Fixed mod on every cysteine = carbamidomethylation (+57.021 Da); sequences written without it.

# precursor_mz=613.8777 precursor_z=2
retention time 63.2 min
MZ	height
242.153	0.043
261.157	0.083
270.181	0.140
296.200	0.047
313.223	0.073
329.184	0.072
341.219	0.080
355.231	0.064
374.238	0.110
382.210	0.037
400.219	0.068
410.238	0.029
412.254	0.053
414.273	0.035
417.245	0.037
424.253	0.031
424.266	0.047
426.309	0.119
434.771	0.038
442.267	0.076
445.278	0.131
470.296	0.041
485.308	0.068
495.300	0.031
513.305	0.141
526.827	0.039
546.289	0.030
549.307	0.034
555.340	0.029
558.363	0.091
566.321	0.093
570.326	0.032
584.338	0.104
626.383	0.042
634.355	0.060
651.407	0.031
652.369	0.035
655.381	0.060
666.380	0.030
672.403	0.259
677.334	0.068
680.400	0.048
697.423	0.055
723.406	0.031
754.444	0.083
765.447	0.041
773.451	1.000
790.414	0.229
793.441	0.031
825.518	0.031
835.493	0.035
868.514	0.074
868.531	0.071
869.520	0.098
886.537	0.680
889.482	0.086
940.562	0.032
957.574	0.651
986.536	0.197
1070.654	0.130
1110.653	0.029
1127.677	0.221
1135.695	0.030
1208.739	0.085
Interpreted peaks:
m/z 261.157: y2
m/z 374.238: y3
m/z 445.278: y4
m/z 558.363: y5
m/z 672.403: y6
m/z 773.451: y7
m/z 886.537: y8
m/z 957.574: y9
m/z 1070.654: y10
m/z 1127.677: y11
m/z 270.181: b3
m/z 341.219: b4
m/z 655.381: y6-NH3
m/z 868.531: y8-H2O
m/z 869.520: y8-NH3
m/z 434.771: y8-H2O^2
m/z 526.827: y10-H2O^2
m/z 1110.653: y11-NH3
m/z 652.369: b7-NH3
m/z 765.447: b8-NH3
m/z 835.493: b9-H2O
m/z 313.223: a4
m/z 329.184: int. LTN
m/z 355.231: int. GLAL
m/z 400.219: int. ALTN
m/z 412.254: int. NLAL
m/z 442.267: int. LTNL
Candidates, best first: {"VGLALTNLALNK": "99%"}
PTMs: none
Precursor mass error: +1.2 ppm
Bonds covered: 10 of 11
Observed mass: 1225.741 Da
Order not fixed by the main ion series: N11-K12

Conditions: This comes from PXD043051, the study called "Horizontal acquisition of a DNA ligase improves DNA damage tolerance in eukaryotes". Derived from Adineta vaga. Conditions of this sample: material: whole animal soluble protein extract. Digestion enzyme: trypsin. The instrument was timsTOF Pro.